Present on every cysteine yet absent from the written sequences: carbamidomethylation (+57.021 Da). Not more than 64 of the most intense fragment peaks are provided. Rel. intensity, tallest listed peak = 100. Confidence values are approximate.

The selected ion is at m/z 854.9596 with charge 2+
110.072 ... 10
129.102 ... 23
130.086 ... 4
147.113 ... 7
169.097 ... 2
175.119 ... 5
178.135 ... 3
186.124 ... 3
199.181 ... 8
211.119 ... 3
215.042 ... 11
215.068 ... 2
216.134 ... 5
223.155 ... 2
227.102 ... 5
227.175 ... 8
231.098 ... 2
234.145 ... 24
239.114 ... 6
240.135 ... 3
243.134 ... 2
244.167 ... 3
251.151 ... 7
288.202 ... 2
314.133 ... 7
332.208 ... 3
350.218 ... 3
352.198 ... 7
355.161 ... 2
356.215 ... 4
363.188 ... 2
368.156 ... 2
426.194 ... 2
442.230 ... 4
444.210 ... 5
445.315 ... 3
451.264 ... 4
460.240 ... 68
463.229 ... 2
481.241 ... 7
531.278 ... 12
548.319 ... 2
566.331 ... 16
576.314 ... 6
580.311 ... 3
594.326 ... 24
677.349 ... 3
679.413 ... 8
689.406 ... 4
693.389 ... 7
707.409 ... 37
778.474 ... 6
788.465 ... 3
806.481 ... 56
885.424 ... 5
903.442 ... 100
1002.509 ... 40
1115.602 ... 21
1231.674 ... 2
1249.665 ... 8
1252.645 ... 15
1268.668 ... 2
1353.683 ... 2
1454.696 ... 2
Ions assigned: imm(H) (110.072), y1-H2O (129.102), y1-NH3 (130.086), y1 (147.113), internal AP (169.097), a2 (199.181), internal TH-CO (211.119), y2-H2O (216.134), internal HL-CO (223.155), internal PE (227.102), b2 (227.175), internal ET (231.098), y2 (234.145), internal TH (239.114), internal LE (243.134), internal HL (251.151), internal PES (314.133), internal HLV (350.218), internal THL (352.198), b3 (356.215), y3 (363.188), internal ETH (368.156), y4-H2O (442.230), internal PSSTA (444.210), internal THLV (451.264), y4 (460.240), internal LETH (481.241), y5 (531.278), a5 (566.331), b5-H2O (576.314), b5 (594.326), y13^2 (677.349), a6 (679.413), b6-H2O (689.406), b6 (707.409), b7-H2O (788.465), b7 (806.481), y9-H2O (885.424), y9 (903.442), y10 (1002.509), y11 (1115.602), b12-H2O (1231.674), b12 (1249.665), y12 (1252.645)
Proposed peptide: LLETHLVPSSTAPESK
ID confidence: 0.99
Formula: C75H125N19O26 | Theoretical neutral mass: 1707.9043 Da | Error: +0.2 ppm | Matched intensity: 90% | Cleavages seen: 11 of 15 | Source protein: GF14g protein (LOC100824144, I1IYI7) | Measured neutral mass: 1707.905 Da

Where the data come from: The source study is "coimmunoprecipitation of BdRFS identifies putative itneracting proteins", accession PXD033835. Species: Brachypodium distachyon. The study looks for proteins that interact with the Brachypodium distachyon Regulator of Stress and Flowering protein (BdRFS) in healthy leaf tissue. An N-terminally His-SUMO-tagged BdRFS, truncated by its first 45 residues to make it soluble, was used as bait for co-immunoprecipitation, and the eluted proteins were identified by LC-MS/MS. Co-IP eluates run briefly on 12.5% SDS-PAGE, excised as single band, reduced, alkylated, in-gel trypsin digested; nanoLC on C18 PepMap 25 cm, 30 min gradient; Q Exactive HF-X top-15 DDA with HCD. Experimental condition: material: leaf; health: healthy; extract: co-immunoprecipitation eluate, in-gel trypsin digest. Digested with trypsin. Fragment peaks have been charge-reduced to 1+ wherever their charge could be determined.